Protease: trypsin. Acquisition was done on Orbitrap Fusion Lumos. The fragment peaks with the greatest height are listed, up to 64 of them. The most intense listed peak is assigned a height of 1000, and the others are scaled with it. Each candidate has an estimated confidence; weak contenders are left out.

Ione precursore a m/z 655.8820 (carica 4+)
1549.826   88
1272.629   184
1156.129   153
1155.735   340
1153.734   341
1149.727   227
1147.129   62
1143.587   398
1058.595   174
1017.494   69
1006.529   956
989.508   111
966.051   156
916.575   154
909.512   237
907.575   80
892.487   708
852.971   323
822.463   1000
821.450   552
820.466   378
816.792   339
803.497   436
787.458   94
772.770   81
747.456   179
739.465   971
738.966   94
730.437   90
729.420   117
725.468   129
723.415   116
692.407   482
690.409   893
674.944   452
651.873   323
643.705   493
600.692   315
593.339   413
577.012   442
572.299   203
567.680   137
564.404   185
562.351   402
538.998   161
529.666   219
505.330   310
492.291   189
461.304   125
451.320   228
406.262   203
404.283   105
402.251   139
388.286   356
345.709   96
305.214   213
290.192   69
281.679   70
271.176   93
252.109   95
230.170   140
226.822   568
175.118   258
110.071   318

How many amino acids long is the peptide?
Number of residues: 18.

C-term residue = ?
R (arginine).

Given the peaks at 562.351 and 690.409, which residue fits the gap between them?
Gap: 128.058 | Match: glutamine (Q) | Residue mass: 128.059

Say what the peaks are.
{"175.118": "y1 +R", "492.291": "y4 +GFI", "593.339": "y5 +T", "692.407": "y6 +V", "821.450": "y7 +E", "892.487": "y8 +A", "1006.529": "y9 +N", "1143.587": "y10 +H", "572.299": "y10++", "1272.629": "y11 +E", "852.971": "y12++ +K(tmtpro)", "909.512": "y13++ +L", "966.051": "y14++ +L", "1058.595": "y16++ +GQ", "406.262": "b1 +(tmtpro)-T", "505.330": "b2 +V", "562.351": "b3 +G", "690.409": "b4 +Q", "803.497": "b5 +L", "916.575": "b6 +L", "674.944": "b7++ +K(tmtpro)", "739.465": "b8++ +E", "538.998": "b9+++ +H", "577.012": "b10+++ +N", "600.692": "b11+++ +A", "643.705": "b12+++ +E", "729.420": "b15+++ +VTG", "271.176": "y2-NH3", "989.508": "y9-NH3", "252.109": "HN internal", "110.071": "H immonium", "305.214": "intact tag"}

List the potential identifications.
(tmtpro)-TVGQLLK(tmtpro)EHNAEVTGFIR, very high

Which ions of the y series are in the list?
y1, y4, y5, y6, y7, y8, y9, y10, y11, y12, y13, y14 and y16.